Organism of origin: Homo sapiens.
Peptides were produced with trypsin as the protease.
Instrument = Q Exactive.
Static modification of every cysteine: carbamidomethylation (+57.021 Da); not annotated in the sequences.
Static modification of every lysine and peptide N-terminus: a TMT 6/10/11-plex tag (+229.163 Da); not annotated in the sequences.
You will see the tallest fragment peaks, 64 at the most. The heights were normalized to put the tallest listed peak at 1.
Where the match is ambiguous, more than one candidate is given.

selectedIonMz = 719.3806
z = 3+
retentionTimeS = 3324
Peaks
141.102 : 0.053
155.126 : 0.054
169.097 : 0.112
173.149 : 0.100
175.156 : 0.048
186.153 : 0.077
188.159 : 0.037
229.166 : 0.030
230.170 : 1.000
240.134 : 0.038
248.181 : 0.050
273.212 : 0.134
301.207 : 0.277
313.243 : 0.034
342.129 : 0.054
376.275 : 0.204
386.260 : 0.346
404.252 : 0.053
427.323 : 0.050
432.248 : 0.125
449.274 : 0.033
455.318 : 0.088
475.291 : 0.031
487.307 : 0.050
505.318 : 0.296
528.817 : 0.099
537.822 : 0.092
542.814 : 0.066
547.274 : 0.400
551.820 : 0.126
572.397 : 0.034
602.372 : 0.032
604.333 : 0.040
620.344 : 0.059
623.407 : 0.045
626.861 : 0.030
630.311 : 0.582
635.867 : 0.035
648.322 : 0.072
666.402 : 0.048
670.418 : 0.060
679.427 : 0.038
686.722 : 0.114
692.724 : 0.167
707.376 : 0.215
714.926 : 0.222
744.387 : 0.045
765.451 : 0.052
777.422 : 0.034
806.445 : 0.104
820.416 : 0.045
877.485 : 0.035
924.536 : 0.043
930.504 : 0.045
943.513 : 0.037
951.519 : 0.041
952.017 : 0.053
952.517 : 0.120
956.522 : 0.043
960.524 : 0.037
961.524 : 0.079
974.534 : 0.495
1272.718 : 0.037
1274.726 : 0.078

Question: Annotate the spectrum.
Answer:
* 141.102 = internal PA-28
* 169.097 = internal PA
* 230.170 = tag ion
* 273.212 = a1
* 301.207 = b1
* 376.275 = y1
* 404.252 = a2
* 427.323 = internal PK-28
* 432.248 = b2
* 455.318 = internal PK
* 487.307 = y2-18
* 505.318 = y2
* 542.814 = b6-98(2+)
* 547.274 = b3
* 620.344 = y3
* 623.407 = internal PKPA
* 626.861 = b8-98(2+)
* 630.311 = b4-98
* 666.402 = y8(2+)
* 686.722 = parent-98(3+)
* 707.376 = y4
* 714.926 = y9(2+)
* 777.422 = b11-98(2+)
* 806.445 = y5
* 877.485 = y6
* 956.522 = y7-18
* 974.534 = y7

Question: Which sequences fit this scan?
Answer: AMDT[Phospho]PKPAVSDEK
Probability correct: 99%
Lower-ranked matches: none close

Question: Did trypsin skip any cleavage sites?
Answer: Missed sites: 0.

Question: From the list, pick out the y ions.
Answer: y1, y2, y3, y4, y5, y6, y7, y8 and y9.

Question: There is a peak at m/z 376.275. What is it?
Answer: m/z 376.275 = y1; the last residue (K), charge 1+.

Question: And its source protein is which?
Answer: Proliferation marker protein Ki-67 (MKI67, P46013), residues 2386 to 2398.